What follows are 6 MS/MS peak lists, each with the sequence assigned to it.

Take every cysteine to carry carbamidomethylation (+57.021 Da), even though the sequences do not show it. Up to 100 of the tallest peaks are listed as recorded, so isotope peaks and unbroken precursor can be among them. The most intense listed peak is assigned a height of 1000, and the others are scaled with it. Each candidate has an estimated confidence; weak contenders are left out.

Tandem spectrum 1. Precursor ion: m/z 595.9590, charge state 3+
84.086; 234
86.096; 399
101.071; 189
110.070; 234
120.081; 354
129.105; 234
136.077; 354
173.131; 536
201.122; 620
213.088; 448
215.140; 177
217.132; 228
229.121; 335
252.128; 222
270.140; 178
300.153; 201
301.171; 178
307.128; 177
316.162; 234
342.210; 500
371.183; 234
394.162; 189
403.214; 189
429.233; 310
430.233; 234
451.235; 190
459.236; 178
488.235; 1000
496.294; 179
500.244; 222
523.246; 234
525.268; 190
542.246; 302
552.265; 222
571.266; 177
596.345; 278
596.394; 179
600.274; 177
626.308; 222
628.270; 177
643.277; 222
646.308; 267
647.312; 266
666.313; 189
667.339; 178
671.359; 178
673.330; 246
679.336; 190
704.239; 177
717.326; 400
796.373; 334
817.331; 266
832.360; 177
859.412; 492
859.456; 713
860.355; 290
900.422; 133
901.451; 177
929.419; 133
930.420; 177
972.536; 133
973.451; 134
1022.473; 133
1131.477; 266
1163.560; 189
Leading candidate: SLLDIISDPDAGTPEDK (0.90)
Matched intensity: 26%; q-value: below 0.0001; Measured neutral mass: 1784.855 Da
Annotation:
mz,ion
86.096,L/I immonium
173.131,a2
201.122,b2
429.233,b4
488.235,y4
571.266,y5-H2O
646.308,y6
679.336,y13^2+
717.326,y7
832.360,y8
929.419,y9
1131.477,y11

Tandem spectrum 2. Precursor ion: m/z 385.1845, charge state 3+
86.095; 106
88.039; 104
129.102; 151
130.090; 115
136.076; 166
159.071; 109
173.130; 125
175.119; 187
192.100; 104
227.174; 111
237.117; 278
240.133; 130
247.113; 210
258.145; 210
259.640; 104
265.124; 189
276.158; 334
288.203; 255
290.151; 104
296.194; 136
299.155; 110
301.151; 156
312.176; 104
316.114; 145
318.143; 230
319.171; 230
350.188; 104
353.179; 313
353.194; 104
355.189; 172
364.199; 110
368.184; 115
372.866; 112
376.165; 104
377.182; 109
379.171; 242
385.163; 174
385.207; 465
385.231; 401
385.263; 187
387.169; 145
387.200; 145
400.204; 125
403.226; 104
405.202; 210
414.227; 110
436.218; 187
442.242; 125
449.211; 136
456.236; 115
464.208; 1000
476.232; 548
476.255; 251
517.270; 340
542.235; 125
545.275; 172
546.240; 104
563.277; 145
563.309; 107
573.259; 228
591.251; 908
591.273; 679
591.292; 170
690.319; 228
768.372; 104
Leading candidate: YTAQVDAEEK (0.95)
Matched intensity: 38%; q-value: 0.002; Measured neutral mass: 1152.532 Da
Annotation:
mz,ion
88.039,D immonium
129.102,y1-H2O
136.076,Y immonium
258.145,y2-H2O
265.124,b2
276.158,y2
301.151,int. TAQ
316.114,int. DAE
318.143,b3-H2O
405.202,y3
436.218,y8-H2O^2+
464.208,b4
476.232,y4
545.275,b5-H2O
563.277,b5
573.259,y5-H2O
591.273,y5
690.319,y6

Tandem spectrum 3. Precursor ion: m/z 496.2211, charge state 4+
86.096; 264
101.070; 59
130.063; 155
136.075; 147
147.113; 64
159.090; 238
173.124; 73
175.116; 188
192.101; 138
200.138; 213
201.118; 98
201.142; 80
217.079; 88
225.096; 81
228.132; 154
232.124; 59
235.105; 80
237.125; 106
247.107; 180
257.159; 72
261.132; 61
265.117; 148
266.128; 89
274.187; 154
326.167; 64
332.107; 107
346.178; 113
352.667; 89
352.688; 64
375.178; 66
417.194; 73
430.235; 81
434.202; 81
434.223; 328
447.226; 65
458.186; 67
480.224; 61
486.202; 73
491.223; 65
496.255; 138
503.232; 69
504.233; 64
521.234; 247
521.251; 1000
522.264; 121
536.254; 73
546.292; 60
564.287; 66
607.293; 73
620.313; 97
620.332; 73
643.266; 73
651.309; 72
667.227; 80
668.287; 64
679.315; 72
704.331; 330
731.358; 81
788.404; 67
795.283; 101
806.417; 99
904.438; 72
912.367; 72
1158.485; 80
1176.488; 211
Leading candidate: YTVQDESHSEWVSCVR (0.90)
Matched intensity: 45%; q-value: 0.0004; Measured neutral mass: 1980.855 Da
Annotation:
mz,ion
101.070,Q immonium
136.075,Y immonium
159.090,W immonium
175.116,y1
225.096,int. SH
237.125,a2
247.107,b2-H2O
257.159,y2-NH3
261.132,y4^2+
265.117,b2
274.187,y2
332.107,int. DES
346.178,b3-H2O
417.194,y3-NH3
434.223,y3
503.232,y4-H2O
521.251,y4
620.313,y5
679.315,y11-H2O^2+
1158.485,b10-H2O
1176.488,b10

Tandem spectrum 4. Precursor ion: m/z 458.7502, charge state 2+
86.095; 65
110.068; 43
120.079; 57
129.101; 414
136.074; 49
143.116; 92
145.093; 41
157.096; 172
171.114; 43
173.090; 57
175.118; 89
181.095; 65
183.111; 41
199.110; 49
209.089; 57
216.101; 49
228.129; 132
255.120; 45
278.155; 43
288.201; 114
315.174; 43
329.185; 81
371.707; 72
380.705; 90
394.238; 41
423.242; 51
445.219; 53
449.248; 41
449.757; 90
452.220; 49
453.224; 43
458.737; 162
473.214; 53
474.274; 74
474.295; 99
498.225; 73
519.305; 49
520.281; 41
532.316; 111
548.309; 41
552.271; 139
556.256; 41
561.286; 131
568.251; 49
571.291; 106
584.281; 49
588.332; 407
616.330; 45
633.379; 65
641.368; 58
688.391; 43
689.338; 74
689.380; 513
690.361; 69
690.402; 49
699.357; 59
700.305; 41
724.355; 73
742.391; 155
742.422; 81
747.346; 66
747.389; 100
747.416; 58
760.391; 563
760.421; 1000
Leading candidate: GVATNWLR (0.99)
Matched intensity: 52%; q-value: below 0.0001; Measured neutral mass: 915.486 Da
Annotation:
mz,ion
86.095,L/I immonium
129.101,a2
143.116,int. VA-CO
157.096,b2
171.114,int. VA
173.090,int. AT
175.118,y1
288.201,y2
329.185,b4
371.707,y6-H2O^2+
380.705,y6^2+
449.757,prec-H2O^2+
473.214,int. ATNW
474.274,y3
571.291,y4-NH3
588.332,y4
689.380,y5
742.391,b7
760.421,y6

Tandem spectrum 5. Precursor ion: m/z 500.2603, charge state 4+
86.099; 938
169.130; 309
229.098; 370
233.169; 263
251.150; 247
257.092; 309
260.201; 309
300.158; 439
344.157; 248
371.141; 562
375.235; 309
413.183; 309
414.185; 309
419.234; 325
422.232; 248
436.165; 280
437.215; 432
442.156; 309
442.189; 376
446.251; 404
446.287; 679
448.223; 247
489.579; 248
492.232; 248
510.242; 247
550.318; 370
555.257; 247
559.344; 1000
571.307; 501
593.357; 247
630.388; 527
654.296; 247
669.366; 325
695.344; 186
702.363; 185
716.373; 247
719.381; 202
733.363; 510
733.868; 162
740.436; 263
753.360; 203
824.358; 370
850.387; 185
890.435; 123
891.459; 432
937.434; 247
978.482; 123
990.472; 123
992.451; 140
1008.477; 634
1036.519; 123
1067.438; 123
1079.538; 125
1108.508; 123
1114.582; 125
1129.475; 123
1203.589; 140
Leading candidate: ADIFVDPVLHTACALDIK (0.90)
Matched intensity: 25%; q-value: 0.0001; Measured neutral mass: 1997.012 Da
Annotation:
mz,ion
86.099,L/I immonium
260.201,y2
300.158,b3
559.344,y5
571.307,y10^2+
669.366,y12^2+
702.363,y6-NH3
719.381,y6
891.459,y8

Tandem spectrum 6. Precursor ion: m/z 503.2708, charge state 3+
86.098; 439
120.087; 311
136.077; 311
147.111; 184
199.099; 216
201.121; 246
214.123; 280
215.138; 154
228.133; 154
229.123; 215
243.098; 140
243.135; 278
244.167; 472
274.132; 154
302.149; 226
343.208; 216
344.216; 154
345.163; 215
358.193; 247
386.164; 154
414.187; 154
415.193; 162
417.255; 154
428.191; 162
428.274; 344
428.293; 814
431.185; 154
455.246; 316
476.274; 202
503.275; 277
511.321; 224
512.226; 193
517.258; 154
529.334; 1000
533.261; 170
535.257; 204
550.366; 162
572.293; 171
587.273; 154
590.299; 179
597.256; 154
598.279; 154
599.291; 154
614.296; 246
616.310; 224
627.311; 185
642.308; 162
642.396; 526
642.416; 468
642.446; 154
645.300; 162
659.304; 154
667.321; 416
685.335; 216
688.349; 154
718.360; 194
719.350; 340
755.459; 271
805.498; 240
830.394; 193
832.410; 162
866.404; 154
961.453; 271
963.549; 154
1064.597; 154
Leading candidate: VNMVTASYITPALK (0.99)
Matched intensity: 32%; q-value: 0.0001; Measured neutral mass: 1506.791 Da
Annotation:
mz,ion
86.098,L/I immonium
136.077,Y immonium
147.111,y1
345.163,b3
428.293,y4
503.275,prec^3+
511.321,y5-H2O
529.334,y5
599.291,b6-NH3
616.310,b6
642.416,y6
685.335,b7-H2O
866.404,b8
963.549,y9
1064.597,y10

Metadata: The analysed material came from Homo sapiens. The enzyme used for digestion was trypsin. MS/MS acquired on TripleTOF 5600.